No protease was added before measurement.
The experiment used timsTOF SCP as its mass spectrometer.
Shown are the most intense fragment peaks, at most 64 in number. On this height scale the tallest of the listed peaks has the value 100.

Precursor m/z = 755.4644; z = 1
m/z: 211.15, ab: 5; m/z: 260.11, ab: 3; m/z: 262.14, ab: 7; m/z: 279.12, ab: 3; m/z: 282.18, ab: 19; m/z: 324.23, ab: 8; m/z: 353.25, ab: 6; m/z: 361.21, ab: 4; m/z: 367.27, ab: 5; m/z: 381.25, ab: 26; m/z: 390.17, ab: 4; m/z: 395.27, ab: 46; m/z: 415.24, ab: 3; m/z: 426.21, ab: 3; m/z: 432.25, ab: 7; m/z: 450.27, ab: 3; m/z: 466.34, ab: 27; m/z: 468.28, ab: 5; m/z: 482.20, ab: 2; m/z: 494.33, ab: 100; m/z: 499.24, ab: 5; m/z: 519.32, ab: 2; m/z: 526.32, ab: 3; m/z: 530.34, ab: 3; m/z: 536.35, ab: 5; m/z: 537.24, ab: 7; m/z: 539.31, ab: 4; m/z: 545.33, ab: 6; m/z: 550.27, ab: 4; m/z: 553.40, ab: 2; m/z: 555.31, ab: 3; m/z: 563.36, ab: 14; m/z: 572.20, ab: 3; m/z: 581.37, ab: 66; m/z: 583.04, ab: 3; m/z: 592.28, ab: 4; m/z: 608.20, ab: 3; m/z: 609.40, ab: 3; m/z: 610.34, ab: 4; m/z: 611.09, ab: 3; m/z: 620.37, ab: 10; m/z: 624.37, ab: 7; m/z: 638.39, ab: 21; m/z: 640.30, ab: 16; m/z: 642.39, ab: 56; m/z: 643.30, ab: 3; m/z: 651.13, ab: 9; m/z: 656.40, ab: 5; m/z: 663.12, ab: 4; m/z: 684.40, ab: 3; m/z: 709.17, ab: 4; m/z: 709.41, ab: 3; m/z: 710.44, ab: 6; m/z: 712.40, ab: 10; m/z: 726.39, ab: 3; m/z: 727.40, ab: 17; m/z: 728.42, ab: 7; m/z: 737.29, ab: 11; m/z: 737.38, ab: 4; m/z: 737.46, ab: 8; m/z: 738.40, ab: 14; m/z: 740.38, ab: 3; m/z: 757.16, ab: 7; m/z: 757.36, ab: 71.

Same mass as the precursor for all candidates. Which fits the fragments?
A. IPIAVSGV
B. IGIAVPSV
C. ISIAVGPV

A
b and y ions with a match: 11 for A, 2 for B and 2 for C.

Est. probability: 99%
Annotated peaks: 211.15 = b2; 262.14 = y3; 282.18 = internal PIA; 324.23 = b3; 361.21 = y4; 367.27 = a4; 381.25 = internal PIAV; 395.27 = b4; 432.25 = y5; 466.34 = a5; 468.28 = internal PIAVS; 494.33 = b5; 545.33 = y6; 563.36 = b6-18; 581.37 = b6; 620.37 = b7-18; 624.37 = y7-18; 638.39 = b7; 642.39 = y7; 737.46 = p-18